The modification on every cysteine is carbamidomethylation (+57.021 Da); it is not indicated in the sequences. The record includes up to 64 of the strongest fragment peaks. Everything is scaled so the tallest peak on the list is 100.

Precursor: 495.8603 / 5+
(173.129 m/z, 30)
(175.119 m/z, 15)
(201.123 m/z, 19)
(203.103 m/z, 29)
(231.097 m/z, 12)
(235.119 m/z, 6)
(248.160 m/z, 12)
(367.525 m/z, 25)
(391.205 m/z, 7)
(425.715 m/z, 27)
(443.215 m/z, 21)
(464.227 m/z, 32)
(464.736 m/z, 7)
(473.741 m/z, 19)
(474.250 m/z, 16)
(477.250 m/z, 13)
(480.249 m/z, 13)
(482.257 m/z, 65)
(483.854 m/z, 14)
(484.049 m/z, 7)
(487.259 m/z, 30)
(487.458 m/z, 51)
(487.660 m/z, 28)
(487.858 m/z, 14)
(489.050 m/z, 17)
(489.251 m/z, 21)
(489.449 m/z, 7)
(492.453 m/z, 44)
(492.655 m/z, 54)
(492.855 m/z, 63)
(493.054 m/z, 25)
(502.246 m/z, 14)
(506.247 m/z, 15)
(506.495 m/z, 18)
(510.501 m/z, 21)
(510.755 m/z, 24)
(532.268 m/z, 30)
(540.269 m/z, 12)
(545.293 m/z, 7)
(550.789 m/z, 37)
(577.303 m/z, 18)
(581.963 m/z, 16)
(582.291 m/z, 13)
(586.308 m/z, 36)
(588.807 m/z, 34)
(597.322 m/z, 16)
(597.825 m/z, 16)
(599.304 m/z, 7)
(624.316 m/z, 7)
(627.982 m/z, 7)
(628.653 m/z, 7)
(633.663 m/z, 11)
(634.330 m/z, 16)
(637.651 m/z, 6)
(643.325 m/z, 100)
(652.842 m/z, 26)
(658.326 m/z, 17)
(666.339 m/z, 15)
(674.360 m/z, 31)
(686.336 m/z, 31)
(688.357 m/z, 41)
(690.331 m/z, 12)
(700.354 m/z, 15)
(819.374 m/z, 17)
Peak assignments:
175.119: y1
443.215: y3
425.715: y6++
482.257: y7++
550.789: y8++
367.525: y8+++
586.308: y9++
391.205: y9+++
633.663: y15+++
464.227: b3
577.303: b4
532.268: b8++
588.807: b9++
652.842: b10++
688.357: b11++
582.291: y4-NH3
473.741: y7-NH3++
492.453: precursor-NH3^5
492.655: precursor-NH3^5 isotope
492.855: precursor-NH3^5 2nd isotope
493.054: precursor-NH3^5 3rd isotope
Peptide candidates: {"[+43.0058]-RTYLSQRDLQAHINHRHMR": 0.99}
Theoretical neutral mass: 2474.2574 Da; Mass error: +3.1 ppm; Cleavages seen: 10 of 18; Protein's organism: Homo sapiens; Order taken from the database: R1-Y3, S5-D8, N14-R16, H17-M18

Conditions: This sample is of Homo sapiens origin. Experimental condition: strain: U2OS; treatment: hydroxyurea; time: 2 h; extract: His10-SUMO-2 conjugate purification (denaturing). Digestion protease: trypsin. Which fragmentation method? HCD.